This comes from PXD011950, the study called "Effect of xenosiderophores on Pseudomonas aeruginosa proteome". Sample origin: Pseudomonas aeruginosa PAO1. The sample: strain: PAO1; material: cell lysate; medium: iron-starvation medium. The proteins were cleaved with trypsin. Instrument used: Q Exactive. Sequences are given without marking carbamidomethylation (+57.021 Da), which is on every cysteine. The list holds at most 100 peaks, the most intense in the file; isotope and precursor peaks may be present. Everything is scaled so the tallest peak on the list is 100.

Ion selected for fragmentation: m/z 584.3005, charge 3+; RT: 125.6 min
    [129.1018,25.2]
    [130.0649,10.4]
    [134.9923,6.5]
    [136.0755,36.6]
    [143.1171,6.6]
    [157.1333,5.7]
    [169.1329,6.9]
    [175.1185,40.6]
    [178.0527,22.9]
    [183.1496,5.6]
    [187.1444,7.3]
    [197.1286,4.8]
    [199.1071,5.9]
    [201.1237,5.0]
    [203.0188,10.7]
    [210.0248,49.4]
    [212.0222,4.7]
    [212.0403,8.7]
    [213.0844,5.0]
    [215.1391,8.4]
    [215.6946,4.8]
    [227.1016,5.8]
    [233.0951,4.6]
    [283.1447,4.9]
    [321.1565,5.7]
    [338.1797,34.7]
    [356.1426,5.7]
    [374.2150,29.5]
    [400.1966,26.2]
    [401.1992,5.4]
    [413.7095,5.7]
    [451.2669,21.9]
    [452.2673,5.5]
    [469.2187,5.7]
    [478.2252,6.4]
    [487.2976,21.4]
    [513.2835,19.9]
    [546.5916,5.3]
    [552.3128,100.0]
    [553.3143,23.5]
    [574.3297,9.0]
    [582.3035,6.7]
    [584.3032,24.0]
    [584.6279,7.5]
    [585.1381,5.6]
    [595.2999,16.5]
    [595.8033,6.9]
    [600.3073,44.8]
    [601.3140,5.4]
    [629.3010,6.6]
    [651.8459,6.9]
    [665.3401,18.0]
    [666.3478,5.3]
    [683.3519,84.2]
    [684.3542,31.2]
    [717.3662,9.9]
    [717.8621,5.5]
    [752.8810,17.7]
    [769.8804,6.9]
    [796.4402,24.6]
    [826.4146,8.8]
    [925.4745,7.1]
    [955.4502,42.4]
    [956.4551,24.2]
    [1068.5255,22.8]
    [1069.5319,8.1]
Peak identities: y1 = 175.1185; y2 = 338.1797; y3 = 451.2669; y4 = 552.3128; y5 = 683.3519; y6 = 796.4402; y7 = 925.4745; b3 = 400.1966; b4 = 513.2835; b5 = 600.3073; b7 = 826.4146; b7^2 = 413.7095; b8 = 955.4502; b8^2 = 478.2252; b9 = 1068.5255; y2-17 = 321.1565; y5-18 = 665.3401; b5-18 = 582.3035; b8-18^2 = 469.2187; int(TL-28) = 187.1444; int(TL-18) = 197.1286; int(PE-28) = 199.1071; int(LS) = 201.1237; int(TL) = 215.1391; int(PE) = 227.1016; int(MT) = 233.0951; int(PEE) = 356.1426; immonium Y = 136.0755; b3 13C = 401.1992; y3 13C = 452.2673; y4 13C = 553.3143; b5 13C = 601.3140; y5-18 13C = 666.3478; y5 13C = 684.3542; b8 13C = 956.4551; b9 13C = 1069.5319
Plausible peptides:
1. YVHLSPEELMTLYR (confidence 0.99)
Chemical formula: C80H123N19O23S; Precursor mass error: +2.1 ppm; Backbone bonds with an ion: 10 of 13; Taxon: Pseudomonas aeruginosa; Order taken from the database: Y1-H3, P6-E7